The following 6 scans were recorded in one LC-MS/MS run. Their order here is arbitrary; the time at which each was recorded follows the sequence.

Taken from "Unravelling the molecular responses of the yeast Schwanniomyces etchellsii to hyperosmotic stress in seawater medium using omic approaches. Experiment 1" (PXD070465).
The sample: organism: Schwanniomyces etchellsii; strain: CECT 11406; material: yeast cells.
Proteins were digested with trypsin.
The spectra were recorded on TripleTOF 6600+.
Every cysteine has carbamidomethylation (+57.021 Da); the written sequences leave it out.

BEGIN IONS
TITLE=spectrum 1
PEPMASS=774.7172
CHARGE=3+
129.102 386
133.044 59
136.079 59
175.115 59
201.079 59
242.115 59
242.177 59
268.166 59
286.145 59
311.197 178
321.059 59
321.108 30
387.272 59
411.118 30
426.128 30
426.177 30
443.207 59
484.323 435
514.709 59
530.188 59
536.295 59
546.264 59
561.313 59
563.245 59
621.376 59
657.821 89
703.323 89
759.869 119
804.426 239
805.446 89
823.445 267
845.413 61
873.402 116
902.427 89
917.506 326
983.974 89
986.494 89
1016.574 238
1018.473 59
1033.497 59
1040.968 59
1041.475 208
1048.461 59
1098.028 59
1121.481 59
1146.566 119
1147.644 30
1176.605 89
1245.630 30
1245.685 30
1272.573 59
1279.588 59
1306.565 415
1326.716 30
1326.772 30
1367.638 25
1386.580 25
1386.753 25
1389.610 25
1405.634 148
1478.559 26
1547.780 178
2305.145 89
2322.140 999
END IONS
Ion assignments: y3 (387.272), y4 (484.323), y5 (621.376), y5²⁺ (311.197), y7 (823.445), y8 (986.494), y10 (1306.565), y11 (1405.634), y11²⁺ (703.323), y12²⁺ (759.869), y15²⁺ (902.427), y16²⁺ (983.974), y17²⁺ (1040.968), b7 (804.426), b8 (917.506), b9 (1016.574), b10 (1176.605), y7-H2O (805.446), precursor (2322.140), immonium C(cam) (133.044)
Best hit: KLNYDGILVCCYSDHPLVR - 0.99
Retention time: 23.3 min

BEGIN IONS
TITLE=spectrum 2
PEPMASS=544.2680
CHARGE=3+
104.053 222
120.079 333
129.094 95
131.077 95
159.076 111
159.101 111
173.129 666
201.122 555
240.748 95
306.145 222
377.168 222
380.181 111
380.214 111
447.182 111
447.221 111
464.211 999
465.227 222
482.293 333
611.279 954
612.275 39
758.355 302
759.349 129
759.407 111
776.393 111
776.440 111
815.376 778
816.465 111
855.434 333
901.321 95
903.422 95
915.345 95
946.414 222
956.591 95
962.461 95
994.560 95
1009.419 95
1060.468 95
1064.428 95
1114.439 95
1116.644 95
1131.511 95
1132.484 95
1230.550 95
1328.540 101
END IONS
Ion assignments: y4 (464.211), y5 (611.279), y5²⁺ (306.145), y6 (758.355), y7 (815.376), y8 (946.414), y9 (1060.468), y10 (1131.511), y11 (1230.550), b2 (201.122), y4-NH3 (447.182), b5-H2O (482.293), b9-H2O (855.434), a2 (173.129), immonium M (104.053), immonium F (120.079)
Best hit: SIISVANMGFFSSDR - 0.99
Retention time: 34.0 min

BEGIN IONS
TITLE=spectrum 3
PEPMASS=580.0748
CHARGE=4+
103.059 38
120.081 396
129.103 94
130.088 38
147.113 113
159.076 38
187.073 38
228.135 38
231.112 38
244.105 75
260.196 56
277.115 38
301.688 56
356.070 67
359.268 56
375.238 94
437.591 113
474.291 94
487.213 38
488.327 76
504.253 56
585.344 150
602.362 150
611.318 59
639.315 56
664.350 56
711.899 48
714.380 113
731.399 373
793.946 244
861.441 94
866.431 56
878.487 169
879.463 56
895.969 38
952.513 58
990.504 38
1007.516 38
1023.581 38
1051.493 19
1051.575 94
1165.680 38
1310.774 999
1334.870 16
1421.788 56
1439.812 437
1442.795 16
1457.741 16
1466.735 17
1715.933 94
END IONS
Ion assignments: y1 (147.113), y2 (260.196), y3 (359.268), y4 (474.291), y11 (1310.774), y11³⁺ (437.591), y12 (1439.812), y13²⁺ (793.946), y14 (1715.933), b3 (375.238), b4 (488.327), b5 (602.362), b5²⁺ (301.688), b6 (731.399), b7 (878.487), b8 (1007.516), y1-H2O (129.103), y1-NH3 (130.088), y12-H2O (1421.788), y12-NH3²⁺ (711.899), b5-NH3 (585.344), b6-NH3 (714.380), b7-NH3 (861.441), b8-NH3 (990.504), int(LN) (228.135), int(PLRED) (611.318), immonium F (120.081)
Best hit: KVFLNEFEPLREDLLDVIK - 0.99
Retention time: 36.3 min

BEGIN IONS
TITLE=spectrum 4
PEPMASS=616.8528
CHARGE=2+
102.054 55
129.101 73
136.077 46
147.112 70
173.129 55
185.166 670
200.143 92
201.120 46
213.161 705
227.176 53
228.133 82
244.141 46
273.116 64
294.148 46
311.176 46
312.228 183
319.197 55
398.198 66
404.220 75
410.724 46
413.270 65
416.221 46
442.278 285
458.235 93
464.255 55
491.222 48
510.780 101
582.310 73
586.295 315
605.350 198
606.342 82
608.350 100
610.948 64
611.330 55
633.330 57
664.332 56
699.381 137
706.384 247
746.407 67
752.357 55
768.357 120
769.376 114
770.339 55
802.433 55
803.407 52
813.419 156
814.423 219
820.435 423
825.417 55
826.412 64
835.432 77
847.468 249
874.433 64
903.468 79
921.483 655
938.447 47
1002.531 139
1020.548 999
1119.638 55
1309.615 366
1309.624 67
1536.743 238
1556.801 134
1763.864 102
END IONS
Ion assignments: y4 (442.278), y5 (605.350), y6 (706.384), y7 (820.435), y7²⁺ (410.724), y8 (921.483), y9 (1020.548), y9²⁺ (510.780), y10 (1119.638), b2 (213.161), b3 (312.228), b4 (413.270), y7-H2O (802.433), y7-NH3 (803.407), y8-H2O (903.468), y9-H2O (1002.531), b6-NH3 (611.330), a2 (185.166), precursor-NH3²⁺ (608.350), immonium Y (136.077)
Best hit: IVVTNTYPIGR - 0.99
Another precursor seems to contribute: SRVDQLNLNLTDEQCKEVTAK/4 at m/z 616.06, with y1 (147.112), b2 (244.141), y3 (319.197), b4 (458.235), b5 (586.295), b6 (699.381), b7 (813.419), y7 (835.432)
Retention time: 17.3 min

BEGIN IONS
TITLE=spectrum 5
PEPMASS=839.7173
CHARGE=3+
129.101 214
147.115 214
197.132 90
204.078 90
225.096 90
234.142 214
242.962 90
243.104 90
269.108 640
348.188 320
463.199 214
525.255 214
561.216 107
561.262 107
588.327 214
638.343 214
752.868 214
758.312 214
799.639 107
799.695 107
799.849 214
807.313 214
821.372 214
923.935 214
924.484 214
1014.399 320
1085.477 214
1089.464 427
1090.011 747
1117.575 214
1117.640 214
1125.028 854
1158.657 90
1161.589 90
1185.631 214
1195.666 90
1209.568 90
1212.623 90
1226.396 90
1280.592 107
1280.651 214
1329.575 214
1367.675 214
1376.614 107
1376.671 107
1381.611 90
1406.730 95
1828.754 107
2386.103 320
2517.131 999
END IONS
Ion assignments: y1 (147.115), y2 (234.142), y4 (348.188), y11 (1117.575), y12 (1280.651), y13 (1367.675), y14²⁺ (752.868), y17²⁺ (923.935), y21²⁺ (1125.028), y22 (2386.103), b2 (269.108), b16 (1828.754), b19²⁺ (1085.477), y1-H2O (129.101), precursor (2517.131)
Best hit: MHASDENIDHSYSNQVILDGGSK - 0.99
Retention time: 14.6 min

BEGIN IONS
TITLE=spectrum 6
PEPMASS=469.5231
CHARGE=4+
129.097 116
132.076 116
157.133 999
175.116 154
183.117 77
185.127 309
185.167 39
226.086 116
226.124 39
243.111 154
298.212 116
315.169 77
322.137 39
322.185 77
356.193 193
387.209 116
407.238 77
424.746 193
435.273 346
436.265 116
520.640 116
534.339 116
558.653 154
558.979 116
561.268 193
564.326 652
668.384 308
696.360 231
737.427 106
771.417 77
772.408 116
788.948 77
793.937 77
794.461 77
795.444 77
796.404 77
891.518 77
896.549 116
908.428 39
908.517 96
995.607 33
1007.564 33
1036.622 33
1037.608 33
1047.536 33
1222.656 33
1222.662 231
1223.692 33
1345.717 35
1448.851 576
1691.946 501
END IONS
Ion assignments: y1 (175.116), y5 (696.360), y6 (795.444), y7 (908.517), y8 (1036.622), y10 (1222.662), y11²⁺ (668.384), y12 (1448.851), y13²⁺ (788.948), y14³⁺ (564.326), b2 (185.127), a2 (157.133), int(LIA) (298.212), int(LNQ) (356.193)
Best hit: ALNQLIADKLVETYKR - 0.99
Retention time: 24.2 min